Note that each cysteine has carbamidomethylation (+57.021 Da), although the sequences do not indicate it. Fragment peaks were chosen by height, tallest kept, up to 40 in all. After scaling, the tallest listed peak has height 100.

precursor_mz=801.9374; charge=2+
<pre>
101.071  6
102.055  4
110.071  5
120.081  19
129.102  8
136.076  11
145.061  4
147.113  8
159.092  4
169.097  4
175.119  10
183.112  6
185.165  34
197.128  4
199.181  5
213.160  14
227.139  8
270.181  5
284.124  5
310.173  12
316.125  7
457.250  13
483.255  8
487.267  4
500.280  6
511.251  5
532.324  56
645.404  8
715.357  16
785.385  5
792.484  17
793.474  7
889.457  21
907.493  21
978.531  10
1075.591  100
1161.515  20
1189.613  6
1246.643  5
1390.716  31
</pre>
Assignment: IVGSGNPADFIPFLR - secure, 99%
Chemical formula: C75H115N19O20
Calculated mass: 1601.8566 Da
Matched intensity: 67%
Backbone bonds with an ion: 11 of 14
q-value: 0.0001
Organism: Danio rerio
Precursor neutral mass: 1601.860 Da
Order not fixed by the main ion series: I1-V2, P12-L14
Fragment ions: Imm-F at 120.081; GS internal at 145.061; PA internal at 169.097; y1 at 175.119; a2 at 185.165; b2 at 213.160; b3 at 270.181; PAD internal at 284.124; GSGN internal at 316.125; b6-NH3 at 511.251; y4 at 532.324; y5 at 645.404; y6 at 792.484; y7 at 907.493; y8 at 978.531; y9 at 1075.591; y10 at 1189.613; y11 at 1246.643; y13 at 1390.716

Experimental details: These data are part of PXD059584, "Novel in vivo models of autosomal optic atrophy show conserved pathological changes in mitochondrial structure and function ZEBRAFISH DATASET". Derived from Danio rerio. The peptides come from proteins digested with trypsin. Spectra were acquired on Q Exactive. The peak lists were processed by MaxQuant, which moves fragments of known charge to their 1+ m/z.